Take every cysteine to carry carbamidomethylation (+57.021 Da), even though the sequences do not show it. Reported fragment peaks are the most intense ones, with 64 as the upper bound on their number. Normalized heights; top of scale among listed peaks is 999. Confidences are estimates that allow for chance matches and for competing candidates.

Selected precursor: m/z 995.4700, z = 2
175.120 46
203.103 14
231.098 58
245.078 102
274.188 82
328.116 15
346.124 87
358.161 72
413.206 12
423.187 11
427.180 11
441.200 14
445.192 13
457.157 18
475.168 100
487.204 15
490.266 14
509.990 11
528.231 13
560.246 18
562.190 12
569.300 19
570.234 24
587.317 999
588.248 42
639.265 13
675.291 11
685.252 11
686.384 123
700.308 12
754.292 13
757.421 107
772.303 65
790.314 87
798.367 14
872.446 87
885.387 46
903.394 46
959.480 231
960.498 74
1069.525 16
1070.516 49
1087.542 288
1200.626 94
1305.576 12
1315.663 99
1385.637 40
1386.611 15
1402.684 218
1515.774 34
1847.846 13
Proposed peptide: TEDELSDIQSDAVPSEVR, probability 0.99
Modified residues: none
Molecular formula: C81H132N22O36
Precursor error: +4.0 ppm
Bonds covered: 15 of 17
Protein's organism: Homo sapiens
Observed mass: 1988.925 Da
Annotated peaks: 175.120 is y1 | 274.188 is y2 | 490.266 is y4 | 587.317 is y5 | 686.384 is y6 | 757.421 is y7 | 872.446 is y8 | 959.480 is y9 | 1087.542 is y10 | 1200.626 is y11 | 1315.663 is y12 | 1402.684 is y13 | 1515.774 is y14 | 231.098 is b2 | 346.124 is b3 | 475.168 is b4 | 588.248 is b5 | 675.291 is b6 | 790.314 is b7 | 903.394 is b8 | 569.300 is y5-H2O | 1069.525 is y10-H2O | 1070.516 is y10-NH3 | 328.116 is b3-H2O | 457.157 is b4-H2O | 772.303 is b7-H2O | 885.387 is b8-H2O | 203.103 is a2 | 245.078 is internal ED | 358.161 is internal DEL | 413.206 is internal VPSE | 445.192 is internal DELS | 487.204 is internal EDEL

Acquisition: This sample is of Homo sapiens origin. Peptide fragmentation: HCD.